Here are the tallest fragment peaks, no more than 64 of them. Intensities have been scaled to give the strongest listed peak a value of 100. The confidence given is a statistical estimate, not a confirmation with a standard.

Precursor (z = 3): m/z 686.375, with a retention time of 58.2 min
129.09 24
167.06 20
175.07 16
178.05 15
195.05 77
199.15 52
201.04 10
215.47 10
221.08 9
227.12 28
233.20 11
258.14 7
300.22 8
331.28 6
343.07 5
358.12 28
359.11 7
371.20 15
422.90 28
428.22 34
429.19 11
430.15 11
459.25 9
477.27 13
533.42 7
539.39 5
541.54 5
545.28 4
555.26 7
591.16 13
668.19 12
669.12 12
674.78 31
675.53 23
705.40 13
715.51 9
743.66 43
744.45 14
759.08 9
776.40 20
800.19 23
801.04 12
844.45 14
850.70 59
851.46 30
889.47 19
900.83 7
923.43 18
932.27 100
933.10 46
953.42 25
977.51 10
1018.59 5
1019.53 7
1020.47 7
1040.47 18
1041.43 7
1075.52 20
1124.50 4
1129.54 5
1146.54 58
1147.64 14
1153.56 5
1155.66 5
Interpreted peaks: 175.07: y1, 430.15: y3, 545.28: y4, 844.45: y7, 422.90: y7(2+), 477.27: y12(3+), 743.66: y13(2+), 800.19: y14(2+), 850.70: y15(2+), 932.27: y16(2+), 195.05: b2, 358.12: b3, 459.25: b4, 1153.56: y10-H2O, 167.06: a2, 359.11: b3 isotope
Proposed sequence: GHYTIGKEIVDSVLDRVR
Match confidence: high, 90%
Modified residues: none
Chemical formula: C90H149N27O28
Explained intensity: 38%
Backbone bonds with an ion: 9 of 17
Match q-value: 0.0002
Precursor neutral mass: 2056.103 Da

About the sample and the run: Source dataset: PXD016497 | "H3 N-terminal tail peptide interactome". The biological source of the sample is Xenopus laevis. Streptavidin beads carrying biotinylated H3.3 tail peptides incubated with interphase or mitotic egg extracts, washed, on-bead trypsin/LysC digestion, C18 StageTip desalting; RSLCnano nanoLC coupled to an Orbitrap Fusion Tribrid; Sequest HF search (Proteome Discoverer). Conditions of this sample: material: egg extract; extract: biotinylated H3.3 N-terminal tail peptide pull-down, streptavidin beads. Cleavage enzyme: trypsin. Fragmentation was carried out by HCD. MS2 resolution: low (0.5 m/z tolerance).